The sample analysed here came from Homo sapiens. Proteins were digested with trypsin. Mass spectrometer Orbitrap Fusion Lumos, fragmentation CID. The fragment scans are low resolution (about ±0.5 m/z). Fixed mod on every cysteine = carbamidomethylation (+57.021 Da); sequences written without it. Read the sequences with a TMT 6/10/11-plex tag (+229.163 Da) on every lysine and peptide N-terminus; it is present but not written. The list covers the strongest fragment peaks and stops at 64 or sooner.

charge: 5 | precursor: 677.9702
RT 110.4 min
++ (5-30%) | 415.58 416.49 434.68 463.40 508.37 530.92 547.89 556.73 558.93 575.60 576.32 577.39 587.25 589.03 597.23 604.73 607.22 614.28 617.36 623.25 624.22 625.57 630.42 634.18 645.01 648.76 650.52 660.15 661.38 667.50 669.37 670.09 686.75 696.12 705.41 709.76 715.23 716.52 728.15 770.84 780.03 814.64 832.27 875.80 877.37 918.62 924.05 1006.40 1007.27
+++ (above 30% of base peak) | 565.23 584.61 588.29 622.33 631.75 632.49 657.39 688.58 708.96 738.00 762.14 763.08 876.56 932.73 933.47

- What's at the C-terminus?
  Lysine (K).

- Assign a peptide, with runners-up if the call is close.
  ERIPEAPAGPPSDFGLFLSDDDPKK 99%

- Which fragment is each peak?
  588.29 = y6^2 | 688.58 = y8^2 +LS | 762.14 = y9^2 +F | 463.40 = b6^2 | 932.73 = b16^2 | 716.52 = b12^2 or y2-17